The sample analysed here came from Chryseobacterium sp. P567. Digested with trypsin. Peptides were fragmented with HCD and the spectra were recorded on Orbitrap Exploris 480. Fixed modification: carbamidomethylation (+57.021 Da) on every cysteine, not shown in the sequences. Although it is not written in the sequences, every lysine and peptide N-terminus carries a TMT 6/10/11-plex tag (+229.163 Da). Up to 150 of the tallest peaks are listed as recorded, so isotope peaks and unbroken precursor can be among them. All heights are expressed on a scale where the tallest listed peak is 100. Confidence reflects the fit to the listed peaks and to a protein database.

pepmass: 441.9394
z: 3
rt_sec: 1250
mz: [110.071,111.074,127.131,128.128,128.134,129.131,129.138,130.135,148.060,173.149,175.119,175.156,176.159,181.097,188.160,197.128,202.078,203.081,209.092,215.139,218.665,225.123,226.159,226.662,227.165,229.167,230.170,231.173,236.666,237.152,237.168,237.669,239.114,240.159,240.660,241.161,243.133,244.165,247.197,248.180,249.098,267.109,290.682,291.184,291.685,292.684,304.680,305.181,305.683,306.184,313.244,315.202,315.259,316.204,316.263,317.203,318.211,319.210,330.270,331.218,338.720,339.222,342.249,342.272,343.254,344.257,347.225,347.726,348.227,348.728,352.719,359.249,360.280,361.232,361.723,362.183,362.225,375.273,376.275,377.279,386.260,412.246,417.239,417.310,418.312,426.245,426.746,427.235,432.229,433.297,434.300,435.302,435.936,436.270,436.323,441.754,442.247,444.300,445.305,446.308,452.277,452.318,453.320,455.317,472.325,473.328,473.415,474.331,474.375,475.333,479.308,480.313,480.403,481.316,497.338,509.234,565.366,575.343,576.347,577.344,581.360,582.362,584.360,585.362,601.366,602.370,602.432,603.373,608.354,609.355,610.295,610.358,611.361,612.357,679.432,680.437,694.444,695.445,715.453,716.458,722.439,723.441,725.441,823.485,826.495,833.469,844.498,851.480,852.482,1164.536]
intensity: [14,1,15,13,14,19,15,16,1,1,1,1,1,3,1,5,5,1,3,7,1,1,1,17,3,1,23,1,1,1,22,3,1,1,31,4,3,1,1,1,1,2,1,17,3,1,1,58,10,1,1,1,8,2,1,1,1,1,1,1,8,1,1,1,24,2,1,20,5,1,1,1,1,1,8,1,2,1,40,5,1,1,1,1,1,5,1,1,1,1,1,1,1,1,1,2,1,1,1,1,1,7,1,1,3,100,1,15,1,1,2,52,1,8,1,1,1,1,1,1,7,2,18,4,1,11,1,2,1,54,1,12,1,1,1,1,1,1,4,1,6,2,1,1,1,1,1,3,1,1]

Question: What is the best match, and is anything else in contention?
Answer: IHEIEPK
Reliability: very high, 99%

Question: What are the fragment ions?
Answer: 110.071 -> H immonium, 111.074 -> H immonium+i, 127.131 -> reporter ion, 128.128 -> reporter ion, 128.134 -> reporter ion, 129.131 -> reporter ion, 129.138 -> reporter ion, 130.135 -> reporter ion, 215.139 -> internal EI-CO, 225.123 -> internal EI-H2O, 230.170 -> whole tag, 231.173 -> whole tag+i, 237.168 -> y2^2, 237.669 -> y2^2+i, 239.114 -> internal HE-CO, 240.660 -> b2^2, 241.161 -> b2^2+i, 243.133 -> internal EI, 249.098 -> internal HE-H2O, 267.109 -> internal HE, 292.684 -> y3-H2O^2, 305.181 -> b3^2, 305.683 -> b3^2+i, 306.184 -> b3^2+2i, 315.259 -> a1, 316.263 -> a1+i, 343.254 -> b1, 344.257 -> b1+i, 352.719 -> b4-H2O^2, 359.249 -> y1-NH3, 361.723 -> b4^2, 362.225 -> b4^2+i, 376.275 -> y1, 377.279 -> y1+i, 417.239 -> b5-H2O^2, 426.245 -> b5^2, 426.746 -> b5^2+i, 435.936 -> parent-H2O^3, 436.270 -> parent-H2O^3+i, 452.318 -> a2, 453.320 -> a2+i, 455.317 -> y2-H2O, 473.328 -> y2, 474.331 -> y2+i, 475.333 -> y2+2i, 480.313 -> b2, 481.316 -> b2+i, 509.234 -> internal HEIE, 581.360 -> a3, 582.362 -> a3+i, 584.360 -> y3-H2O, 585.362 -> y3-H2O+i, 602.370 -> y3, 603.373 -> y3+i, 609.355 -> b3, 610.358 -> b3+i, 611.361 -> b3+2i, 694.444 -> a4, 695.445 -> a4+i, 715.453 -> y4, 716.458 -> y4+i, 722.439 -> b4, 723.441 -> b4+i, 823.485 -> a5, 833.469 -> b5-H2O, 844.498 -> y5, 851.480 -> b5, 852.482 -> b5+i

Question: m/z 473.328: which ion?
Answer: The peak at m/z 473.328 is assigned to y2, which represents the last 2 residues (PK), charge 1+.

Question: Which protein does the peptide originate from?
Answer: DUF2520 domain-containing protein (EU348_19215, A0A411DS61, Chryseobacterium indologenes), residues 200 to 206; it is shared, with other genes numbering 2.

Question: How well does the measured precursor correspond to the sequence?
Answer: The expected m/z is 441.9394, making the error 0.0 ppm.

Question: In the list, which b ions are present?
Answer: b1, b2, b3, b4 and b5.